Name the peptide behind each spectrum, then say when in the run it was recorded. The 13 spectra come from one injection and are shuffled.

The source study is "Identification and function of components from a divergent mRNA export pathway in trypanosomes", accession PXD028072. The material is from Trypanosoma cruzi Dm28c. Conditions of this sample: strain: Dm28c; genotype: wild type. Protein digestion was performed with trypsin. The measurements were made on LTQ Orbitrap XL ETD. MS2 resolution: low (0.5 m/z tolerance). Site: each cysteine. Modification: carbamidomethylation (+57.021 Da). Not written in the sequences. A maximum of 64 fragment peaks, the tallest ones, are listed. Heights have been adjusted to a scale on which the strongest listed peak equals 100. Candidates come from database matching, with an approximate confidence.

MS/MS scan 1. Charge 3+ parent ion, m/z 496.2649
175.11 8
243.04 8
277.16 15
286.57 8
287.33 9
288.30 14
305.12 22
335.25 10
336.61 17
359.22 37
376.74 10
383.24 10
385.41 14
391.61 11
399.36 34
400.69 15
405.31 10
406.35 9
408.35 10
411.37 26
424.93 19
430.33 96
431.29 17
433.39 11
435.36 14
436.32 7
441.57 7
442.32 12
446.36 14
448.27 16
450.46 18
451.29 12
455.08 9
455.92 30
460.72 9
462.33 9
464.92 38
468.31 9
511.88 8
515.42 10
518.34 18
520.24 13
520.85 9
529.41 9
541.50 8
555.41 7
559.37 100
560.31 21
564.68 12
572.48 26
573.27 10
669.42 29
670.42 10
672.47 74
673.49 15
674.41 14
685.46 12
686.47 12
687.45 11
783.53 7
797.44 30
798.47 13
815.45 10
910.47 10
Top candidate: EKGWWQLEAALR
Confidence in the match: 99%
Also possible: none
Peak labels: 559.37 = y5 | 430.33 = y4 | 672.47 = y6 | 464.92 = b7 2+ | 359.22 = y3 | 399.36 = b6-H2O 2+ | 797.44 = b6-H2O | 455.92 = b7-H2O 2+ | 669.42 = b5-H2O | 560.31 = y5 13C | 431.29 = y4 13C | 673.49 = y6 13C | 400.69 = y7 2+ | 288.30 = y2 | 798.47 = b6-H2O 13C | 670.42 = b5-H2O 13C | 408.35 = b6 2+ | 815.45 = b6 | 529.41 = b8 2+ | 175.11 = y1 | 783.53 = y7-NH3
Retention time: 56.0 min

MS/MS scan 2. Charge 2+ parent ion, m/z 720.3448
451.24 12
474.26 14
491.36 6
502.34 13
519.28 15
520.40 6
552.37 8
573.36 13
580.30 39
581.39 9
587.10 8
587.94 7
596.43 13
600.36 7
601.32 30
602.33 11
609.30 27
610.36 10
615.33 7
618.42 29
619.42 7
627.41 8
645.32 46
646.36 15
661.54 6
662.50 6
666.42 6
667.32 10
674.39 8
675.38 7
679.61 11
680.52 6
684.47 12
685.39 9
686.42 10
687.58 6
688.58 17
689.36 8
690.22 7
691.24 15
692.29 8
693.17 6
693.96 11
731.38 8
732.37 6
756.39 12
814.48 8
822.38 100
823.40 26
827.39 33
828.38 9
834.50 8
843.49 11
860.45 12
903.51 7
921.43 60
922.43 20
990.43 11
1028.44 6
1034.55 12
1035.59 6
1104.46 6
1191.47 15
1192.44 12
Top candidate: GANYLVLEEM(ox)ER
Confidence in the match: 99%
Also possible: none
Peak labels: 822.38 = y6 | 921.43 = y7 | 580.30 = y4 | 601.32 = b6-NH3 | 618.42 = b6 | 823.40 = y6 13C | 922.43 = y7 13C | 519.28 = b5 | 502.34 = b5-NH3 | 860.45 = b8 | 1034.55 = y8 | 451.24 = y3 | 843.49 = b8-NH3 | 602.33 = b6-NH3 13C | 581.39 = y4 13C | 731.38 = b7 | 619.42 = b6 13C | 903.51 = y7-H2O | 600.36 = b6-H2O | 520.40 = b5 13C | 1035.59 = y8 13C | 491.36 = a5
Retention time: 47.0 min

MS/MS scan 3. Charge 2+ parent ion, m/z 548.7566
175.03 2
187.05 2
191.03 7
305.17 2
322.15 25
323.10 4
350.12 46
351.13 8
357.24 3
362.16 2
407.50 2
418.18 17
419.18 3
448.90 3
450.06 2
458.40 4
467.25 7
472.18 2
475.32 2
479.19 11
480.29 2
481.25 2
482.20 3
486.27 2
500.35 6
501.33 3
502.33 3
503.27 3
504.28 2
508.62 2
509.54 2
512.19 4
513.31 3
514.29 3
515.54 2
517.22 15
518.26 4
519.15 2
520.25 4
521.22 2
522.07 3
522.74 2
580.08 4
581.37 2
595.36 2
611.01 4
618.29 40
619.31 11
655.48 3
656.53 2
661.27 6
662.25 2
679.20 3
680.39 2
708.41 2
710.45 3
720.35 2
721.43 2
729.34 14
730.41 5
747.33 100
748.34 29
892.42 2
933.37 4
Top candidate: YWETVNER
Confidence in the match: 99%
Also possible: none
Peak labels: 747.33 = y6 | 350.12 = b2 | 618.29 = y5 | 748.34 = y6 13C | 322.15 = a2 | 418.18 = y3 | 517.22 = y4 | 729.34 = y6-H2O | 479.19 = b3 | 619.31 = y5 13C | 351.13 = b2 13C | 661.27 = b5-H2O | 730.41 = y6-H2O 13C | 933.37 = y7 | 518.26 = y4 13C | 679.20 = b5 | 419.18 = y3 13C | 480.29 = b3 13C | 175.03 = y1
Retention time: 37.0 min

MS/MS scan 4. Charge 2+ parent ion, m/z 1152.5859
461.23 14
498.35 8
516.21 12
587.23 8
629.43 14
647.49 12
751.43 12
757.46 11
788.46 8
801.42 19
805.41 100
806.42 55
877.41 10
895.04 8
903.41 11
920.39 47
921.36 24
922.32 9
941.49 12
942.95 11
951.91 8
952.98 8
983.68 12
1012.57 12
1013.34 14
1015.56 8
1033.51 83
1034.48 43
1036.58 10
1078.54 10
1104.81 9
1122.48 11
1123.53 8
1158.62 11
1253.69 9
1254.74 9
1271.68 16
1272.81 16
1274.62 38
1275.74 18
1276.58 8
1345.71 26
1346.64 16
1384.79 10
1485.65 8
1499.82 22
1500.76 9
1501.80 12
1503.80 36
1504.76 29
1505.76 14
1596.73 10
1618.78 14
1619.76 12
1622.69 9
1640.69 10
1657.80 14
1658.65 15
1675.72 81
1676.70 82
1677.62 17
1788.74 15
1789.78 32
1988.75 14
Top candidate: MTGILIGDGTAQILDGTWSQAR
Confidence in the match: 99%
Also possible: none
Peak labels: 805.41 = y7 | 1033.51 = y9 | 1676.70 = y16 13C | 1675.72 = y16 | 806.42 = y7 13C | 920.39 = y8 | 1034.48 = y9 13C | 1274.62 = y11 | 1503.80 = y14 | 1504.76 = y14 13C | 1345.71 = y12 | 921.36 = y8 13C | 1499.82 = b15 | 801.42 = b8 | 1275.74 = y11 13C | 1346.64 = y12 13C | 1271.68 = b13 | 1788.74 = y17 | 461.23 = y4 | 1618.78 = y15 | 1657.80 = b17 or y16-H2O | 629.43 = b6 | 647.49 = y5 | 941.49 = b10-H2O | 1619.76 = y15 13C | 1012.57 = b11-H2O | 516.21 = b5 | 1158.62 = b12 | 903.41 = y8-NH3 | 1384.79 = b14 | 1036.58 = y20 2+ | 1500.76 = b15 13C | 1253.69 = b13-H2O | 1254.74 = b13-H2O 13C | 788.46 = y7-NH3 | 1485.65 = y14-H2O | 895.04 = y17 2+ | 951.91 = y18 2+ | 1015.56 = y9-H2O | 498.35 = b5-H2O
Retention time: 69.1 min

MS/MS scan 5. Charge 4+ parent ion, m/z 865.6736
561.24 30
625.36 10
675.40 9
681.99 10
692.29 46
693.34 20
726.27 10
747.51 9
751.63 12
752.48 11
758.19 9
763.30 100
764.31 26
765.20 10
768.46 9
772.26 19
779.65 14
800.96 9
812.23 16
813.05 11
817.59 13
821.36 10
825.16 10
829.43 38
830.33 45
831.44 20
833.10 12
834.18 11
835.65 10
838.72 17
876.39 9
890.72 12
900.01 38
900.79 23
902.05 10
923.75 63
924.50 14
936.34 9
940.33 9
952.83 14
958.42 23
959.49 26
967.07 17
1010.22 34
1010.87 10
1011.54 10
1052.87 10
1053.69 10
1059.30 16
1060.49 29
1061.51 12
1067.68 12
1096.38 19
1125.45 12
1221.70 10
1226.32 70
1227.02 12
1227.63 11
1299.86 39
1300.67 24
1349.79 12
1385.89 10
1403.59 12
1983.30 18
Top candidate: AFLDQKPEGVPLRELPLDDDSDFVAMEQER
Confidence in the match: 99%
Also possible: none
Peak labels: 763.30 = y6 | 1226.32 = b22 2+ | 923.75 = b25 3+ | 692.29 = y5 | 1299.86 = b23 2+ | 900.01 = b24 3+ | 1010.22 = b18 2+ | 561.24 = y4 | 764.31 = y6 13C | 693.34 = y5 13C | 952.83 = b17 2+ | 779.65 = b21 3+ | 1125.45 = b20 2+ | 1067.68 = b19 2+ or b10-H2O | 835.65 = y14 2+ | 940.33 = y16 2+ | 675.40 = a6 or y5-NH3
Retention time: 61.3 min

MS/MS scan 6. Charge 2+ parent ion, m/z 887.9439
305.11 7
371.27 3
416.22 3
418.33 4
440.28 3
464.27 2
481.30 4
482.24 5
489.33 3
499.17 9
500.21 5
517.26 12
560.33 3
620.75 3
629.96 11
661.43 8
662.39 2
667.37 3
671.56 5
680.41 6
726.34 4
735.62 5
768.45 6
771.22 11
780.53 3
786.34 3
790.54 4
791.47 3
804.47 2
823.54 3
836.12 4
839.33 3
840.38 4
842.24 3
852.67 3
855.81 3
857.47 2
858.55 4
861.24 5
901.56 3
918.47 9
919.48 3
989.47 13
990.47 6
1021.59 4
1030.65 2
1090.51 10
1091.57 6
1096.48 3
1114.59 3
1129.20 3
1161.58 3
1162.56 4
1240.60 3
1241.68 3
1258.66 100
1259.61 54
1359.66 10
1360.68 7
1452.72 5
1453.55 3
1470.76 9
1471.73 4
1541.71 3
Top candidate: TDAQTPATAQETAAIASK
Confidence in the match: 99%
Also possible: none
Peak labels: 1258.66 = y13 | 1259.61 = y13 13C | 989.47 = y10 | 517.26 = b5 | 629.96 = y13 2+ | 1090.51 = y11 | 1359.66 = y14 | 918.47 = y9 | 499.17 = b5-H2O | 1470.76 = b15 or y15-NH3 | 661.43 = y7 | 1360.68 = y14 13C | 305.11 = y3 | 680.41 = y14 2+ | 768.45 = b8-H2O | 1091.57 = y11 13C | 990.47 = y10 13C | 1452.72 = b15-H2O | 840.38 = b9-NH3 | 418.33 = y4 | 790.54 = y8 | 1241.68 = y13-NH3 | 489.33 = y5 | 1161.58 = y12 | 1240.60 = y13-H2O | 1114.59 = b11 | 839.33 = b9-H2O | 667.37 = b7-H2O | 416.22 = b4 | 560.33 = y6 | 919.48 = y9 13C | 1453.55 = b15-H2O 13C | 786.34 = b8 | 1096.48 = b11-H2O | 791.47 = y8 13C | 857.47 = b9 | 662.39 = y7 13C
Retention time: 37.6 min

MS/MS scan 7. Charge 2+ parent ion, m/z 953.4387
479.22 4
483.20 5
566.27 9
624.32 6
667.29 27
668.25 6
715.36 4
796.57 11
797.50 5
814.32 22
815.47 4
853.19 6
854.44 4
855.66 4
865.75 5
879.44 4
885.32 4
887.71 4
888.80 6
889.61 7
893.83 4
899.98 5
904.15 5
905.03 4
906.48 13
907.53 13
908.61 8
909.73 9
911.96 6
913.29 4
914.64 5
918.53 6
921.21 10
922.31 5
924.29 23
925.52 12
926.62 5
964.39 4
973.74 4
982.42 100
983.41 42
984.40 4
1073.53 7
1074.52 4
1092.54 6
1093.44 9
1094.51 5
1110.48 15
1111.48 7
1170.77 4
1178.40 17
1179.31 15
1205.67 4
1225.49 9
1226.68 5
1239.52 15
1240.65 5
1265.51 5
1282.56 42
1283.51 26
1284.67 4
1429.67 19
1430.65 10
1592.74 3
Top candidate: LAEYFGDQPAFTSSNMK
Confidence in the match: 99%
Also possible: none
Peak labels: 982.42 = y9 | 1282.56 = y12 | 983.41 = y9 13C | 667.29 = y6 | 1283.51 = y12 13C | 924.29 = b8 | 814.32 = y7 | 1429.67 = y13 | 1110.48 = y10 | 1239.52 = b11 | 906.48 = b8-H2O | 1430.65 = y13 13C | 1225.49 = y11 | 1093.44 = y10-NH3 | 566.27 = y5 | 1111.48 = y10 13C | 624.32 = b5 | 668.25 = y6 13C | 1094.51 = y10-NH3 13C | 1226.68 = y11 13C | 1240.65 = b11 13C | 1265.51 = y12-NH3 | 479.22 = y4 | 885.32 = y8 | 964.39 = y9-H2O | 715.36 = y13 2+ | 815.47 = y7 13C | 1592.74 = y14
Retention time: 52.8 min

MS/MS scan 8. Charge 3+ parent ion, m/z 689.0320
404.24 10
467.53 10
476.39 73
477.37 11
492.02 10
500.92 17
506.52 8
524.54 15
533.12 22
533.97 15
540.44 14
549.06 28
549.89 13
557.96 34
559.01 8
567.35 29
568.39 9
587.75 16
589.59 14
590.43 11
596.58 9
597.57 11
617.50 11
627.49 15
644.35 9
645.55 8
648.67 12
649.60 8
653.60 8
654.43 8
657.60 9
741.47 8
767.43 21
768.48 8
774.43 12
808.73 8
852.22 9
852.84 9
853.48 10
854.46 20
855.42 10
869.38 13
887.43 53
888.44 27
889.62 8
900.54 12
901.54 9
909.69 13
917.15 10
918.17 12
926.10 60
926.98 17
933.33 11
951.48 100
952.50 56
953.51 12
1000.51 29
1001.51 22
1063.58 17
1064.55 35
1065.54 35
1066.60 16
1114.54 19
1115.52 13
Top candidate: VNTKDDTILNPSTVYGVTK
Confidence in the match: 99%
Also possible: none
Peak labels: 951.48 = y9 | 476.39 = y9 2+ | 952.50 = y9 13C | 887.43 = b8 | 557.96 = b10 2+ | 1000.51 = b9 | 567.35 = y5 | 888.44 = b8 13C | 1001.51 = b9 13C | 767.43 = y7 | 854.46 = y8 | 1114.54 = b10 | 500.92 = b9 2+ | 869.38 = b8-H2O | 1115.52 = b10 13C | 909.69 = b17 2+ | 774.43 = b7 | 855.42 = y8 13C | 404.24 = y4 | 568.39 = y5 13C | 768.48 = y7 13C
Retention time: 47.5 min

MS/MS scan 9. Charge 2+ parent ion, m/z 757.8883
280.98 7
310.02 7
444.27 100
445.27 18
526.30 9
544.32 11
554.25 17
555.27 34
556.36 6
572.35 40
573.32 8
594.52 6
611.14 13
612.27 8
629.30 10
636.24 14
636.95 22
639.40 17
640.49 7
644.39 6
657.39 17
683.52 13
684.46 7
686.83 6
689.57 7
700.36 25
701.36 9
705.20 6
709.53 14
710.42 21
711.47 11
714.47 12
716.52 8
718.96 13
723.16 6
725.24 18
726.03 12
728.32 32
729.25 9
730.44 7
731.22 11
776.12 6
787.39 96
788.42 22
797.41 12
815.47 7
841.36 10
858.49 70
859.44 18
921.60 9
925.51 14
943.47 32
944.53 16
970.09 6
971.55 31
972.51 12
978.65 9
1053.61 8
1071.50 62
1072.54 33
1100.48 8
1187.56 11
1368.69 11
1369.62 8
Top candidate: EVVSEIASQQPEAK
Confidence in the match: 99%
Also possible: none
Peak labels: 444.27 = y4 | 787.39 = y7 | 858.49 = y8 | 1071.50 = b10 | 572.35 = y5 | 555.27 = y5-NH3 | 1072.54 = b10 13C | 943.47 = b9 | 728.32 = b7 | 971.55 = y9 | 700.36 = y6 | 788.42 = y7 13C | 710.42 = b7-H2O | 859.44 = y8 13C | 445.27 = y4 13C | 639.40 = b6-H2O | 657.39 = b6 | 554.25 = y5-H2O | 944.53 = b9 13C | 925.51 = b9-H2O | 972.51 = y9 13C | 797.41 = b8-H2O | 1368.69 = b13 | 544.32 = b5 | 1187.56 = y11 | 711.47 = b7-H2O 13C | 629.30 = a6 | 841.36 = y8-NH3 | 526.30 = b5-H2O | 701.36 = y6 13C | 729.25 = b7 13C | 1053.61 = b10-H2O | 573.32 = y5 13C | 1369.62 = b13 13C | 1100.48 = y10 | 815.47 = b8 | 640.49 = b6-H2O 13C | 594.52 = y11 2+ | 556.36 = y5-NH3 13C
Retention time: 38.5 min

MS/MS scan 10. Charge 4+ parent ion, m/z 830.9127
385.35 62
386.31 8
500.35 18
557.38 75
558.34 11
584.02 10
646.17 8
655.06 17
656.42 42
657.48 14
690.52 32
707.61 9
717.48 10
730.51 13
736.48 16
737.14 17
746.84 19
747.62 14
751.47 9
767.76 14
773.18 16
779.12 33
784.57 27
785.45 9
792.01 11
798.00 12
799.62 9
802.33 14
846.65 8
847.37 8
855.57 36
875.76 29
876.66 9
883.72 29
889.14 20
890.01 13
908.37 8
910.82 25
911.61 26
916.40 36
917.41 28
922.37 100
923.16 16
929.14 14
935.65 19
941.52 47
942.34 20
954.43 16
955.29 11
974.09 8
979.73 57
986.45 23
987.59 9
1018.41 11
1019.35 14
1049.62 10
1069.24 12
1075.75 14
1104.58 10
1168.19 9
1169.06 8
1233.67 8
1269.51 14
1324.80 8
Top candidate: TADLKGSHEQQIALQEASQNGQMAQVGDPLR
Confidence in the match: 99%
Also possible: none
Peak labels: 922.37 = b26 3+ | 557.38 = y5 | 385.35 = y3 | 979.73 = b28 3+ | 941.52 = b27 3+ | 656.42 = y6 | 855.57 = y8 | 779.12 = b22 3+ | 690.52 = b13 2+ | 875.76 = b16 2+ | 784.57 = y7 | 986.45 = y9 | 500.35 = y4 | 655.06 = b12 2+ | 1075.75 = b20 2+ | 657.48 = y6 13C | 1269.51 = b24 2+ | 558.34 = y5 13C | 1168.19 = b22 2+ | 987.59 = y9 13C | 785.45 = y7 13C | 707.61 = y13 2+ | 1233.67 = b23 2+ | 386.31 = y3 13C
Retention time: 46.7 min

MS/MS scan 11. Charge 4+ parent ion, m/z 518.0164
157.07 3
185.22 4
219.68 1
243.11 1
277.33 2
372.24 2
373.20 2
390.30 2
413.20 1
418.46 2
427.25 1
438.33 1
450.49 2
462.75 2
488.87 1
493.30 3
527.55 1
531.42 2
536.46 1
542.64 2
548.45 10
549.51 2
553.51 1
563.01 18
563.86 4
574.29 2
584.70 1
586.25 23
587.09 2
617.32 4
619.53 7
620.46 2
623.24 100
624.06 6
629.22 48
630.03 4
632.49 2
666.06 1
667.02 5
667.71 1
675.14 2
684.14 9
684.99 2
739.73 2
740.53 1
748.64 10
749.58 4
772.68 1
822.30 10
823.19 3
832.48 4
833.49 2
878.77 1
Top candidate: ALELFEEIAENKEDYKK
Confidence in the match: 99%
Also possible: none
Peak labels: 623.24 = y15-H2O 3+ | 629.22 = y15 3+ | 586.25 = y14 3+ | 563.01 = y9 2+ | 548.45 = y13 3+ | 822.30 = y13 2+ | 748.64 = y12 2+ | 684.14 = y11 2+ | 619.53 = y10 2+ | 667.02 = y16 3+ | 185.22 = b2 | 832.48 = b7 | 157.07 = a2 | 277.33 = y4 2+ | 833.49 = b7 13C
Retention time: 51.9 min

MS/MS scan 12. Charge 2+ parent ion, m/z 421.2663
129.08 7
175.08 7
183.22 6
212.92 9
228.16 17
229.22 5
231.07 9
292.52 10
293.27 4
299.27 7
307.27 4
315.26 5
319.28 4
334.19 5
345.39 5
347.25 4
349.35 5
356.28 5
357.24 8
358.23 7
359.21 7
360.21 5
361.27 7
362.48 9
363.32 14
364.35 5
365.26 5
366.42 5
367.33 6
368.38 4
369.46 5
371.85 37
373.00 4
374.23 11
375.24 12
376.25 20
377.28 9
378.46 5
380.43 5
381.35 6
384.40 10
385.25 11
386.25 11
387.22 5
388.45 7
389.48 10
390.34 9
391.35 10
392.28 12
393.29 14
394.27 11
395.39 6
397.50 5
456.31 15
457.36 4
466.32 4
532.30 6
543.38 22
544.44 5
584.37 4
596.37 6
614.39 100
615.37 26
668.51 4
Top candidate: VKASPLAR
Confidence in the match: 99%
Also possible: none
Peak labels: 614.39 = y6 | 371.85 = y7 2+ | 615.37 = y6 13C | 543.38 = y5 | 228.16 = b2 | 456.31 = y4 | 386.25 = b4 | 299.27 = b3 | 175.08 = y1 | 359.21 = y3 | 544.44 = y5 13C | 466.32 = b5-NH3 | 457.36 = y4 13C
Retention time: 24.0 min

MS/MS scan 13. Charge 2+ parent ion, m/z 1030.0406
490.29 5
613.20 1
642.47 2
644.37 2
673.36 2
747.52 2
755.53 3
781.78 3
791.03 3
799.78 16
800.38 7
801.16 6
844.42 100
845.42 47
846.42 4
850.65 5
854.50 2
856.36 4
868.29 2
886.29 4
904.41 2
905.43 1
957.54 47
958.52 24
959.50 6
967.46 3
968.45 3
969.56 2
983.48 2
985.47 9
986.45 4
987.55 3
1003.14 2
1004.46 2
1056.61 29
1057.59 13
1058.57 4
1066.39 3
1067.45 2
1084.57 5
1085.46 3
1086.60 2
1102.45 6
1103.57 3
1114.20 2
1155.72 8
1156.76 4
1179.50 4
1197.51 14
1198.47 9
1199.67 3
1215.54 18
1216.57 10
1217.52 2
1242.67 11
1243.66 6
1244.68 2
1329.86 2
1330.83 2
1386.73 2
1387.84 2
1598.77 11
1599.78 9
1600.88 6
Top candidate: VEMTPDGSSVVLPGSITITR
Confidence in the match: 99%
Also possible: none
Peak labels: 844.42 = y8 | 845.42 = y8 13C | 957.54 = y9 | 1056.61 = y10 | 958.52 = y9 13C | 1215.54 = b12 | 799.78 = y16 2+ | 1197.51 = b12-H2O | 1057.59 = y10 13C | 1598.77 = y16 | 1242.67 = y12 | 1216.57 = b12 13C | 1599.78 = y16 13C | 1198.47 = b12-H2O 13C | 985.47 = b10-H2O | 1155.72 = y11 | 1102.45 = b11 | 1243.66 = y12 13C | 1084.57 = b11-H2O | 850.65 = y17 2+ | 490.29 = y4 | 886.29 = b9-H2O | 1156.76 = y11 13C | 986.45 = b10-H2O 13C | 1103.57 = b11 13C | 1386.73 = y14 | 1387.84 = y14 13C
Retention time: 60.0 min